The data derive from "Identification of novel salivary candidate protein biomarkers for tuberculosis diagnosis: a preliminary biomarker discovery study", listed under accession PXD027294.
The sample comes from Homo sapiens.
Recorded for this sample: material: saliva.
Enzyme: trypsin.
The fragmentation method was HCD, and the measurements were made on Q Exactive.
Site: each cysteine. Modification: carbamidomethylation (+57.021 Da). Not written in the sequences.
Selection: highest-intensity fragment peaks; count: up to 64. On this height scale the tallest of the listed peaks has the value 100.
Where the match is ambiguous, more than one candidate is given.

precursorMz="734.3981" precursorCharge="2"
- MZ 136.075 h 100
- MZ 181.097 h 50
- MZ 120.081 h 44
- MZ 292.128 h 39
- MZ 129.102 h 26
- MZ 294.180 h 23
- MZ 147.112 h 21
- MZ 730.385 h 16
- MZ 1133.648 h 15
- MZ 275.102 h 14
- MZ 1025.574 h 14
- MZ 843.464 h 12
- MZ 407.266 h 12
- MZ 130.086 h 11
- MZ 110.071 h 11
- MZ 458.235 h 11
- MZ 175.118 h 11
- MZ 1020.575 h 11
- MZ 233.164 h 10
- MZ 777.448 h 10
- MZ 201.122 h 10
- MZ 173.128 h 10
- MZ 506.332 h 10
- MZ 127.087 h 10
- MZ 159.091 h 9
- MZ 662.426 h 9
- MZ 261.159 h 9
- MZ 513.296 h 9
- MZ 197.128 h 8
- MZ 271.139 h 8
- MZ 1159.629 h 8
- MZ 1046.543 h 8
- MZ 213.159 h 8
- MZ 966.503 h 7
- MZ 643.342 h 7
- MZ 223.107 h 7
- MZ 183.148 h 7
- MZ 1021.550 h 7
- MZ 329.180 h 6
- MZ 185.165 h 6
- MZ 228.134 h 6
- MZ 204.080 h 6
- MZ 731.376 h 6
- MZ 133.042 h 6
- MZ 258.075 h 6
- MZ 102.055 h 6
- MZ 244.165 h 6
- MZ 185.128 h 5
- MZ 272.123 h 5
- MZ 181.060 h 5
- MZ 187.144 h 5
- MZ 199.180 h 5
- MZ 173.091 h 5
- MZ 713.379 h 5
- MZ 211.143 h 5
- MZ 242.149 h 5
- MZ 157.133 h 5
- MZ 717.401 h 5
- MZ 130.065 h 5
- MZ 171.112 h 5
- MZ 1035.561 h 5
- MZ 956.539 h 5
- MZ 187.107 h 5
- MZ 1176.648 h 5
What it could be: {"YQLDK(carb)DGVVLFK": "90%"}
PTMs: carbamylation on K5
Precursor mass error: +3.2 ppm
Matched intensity: 51%
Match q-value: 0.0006
Protein match: Protein disulfide-isomerase (P4HB, P07237)
Peak labels: 120.08 [F immonium], 129.10 [y1-H2O+], 130.09 [y1-NH3+], 136.08 [Y immonium], 147.11 [y1+], 185.17 [internal VL-CO], 213.16 [internal VL], 233.16 [internal LF-CO], 242.15 [internal QL], 261.16 [internal LF], 272.12 [internal DGV], 275.10 [b2-NH3+], 292.13 [b2+], 294.18 [y2+], 407.27 [y3+], 506.33 [y4+], 662.43 [y6+], 777.45 [y7+], 1046.54 [y9-NH3+], 1159.63 [y10-NH3+], 1176.65 [y10+]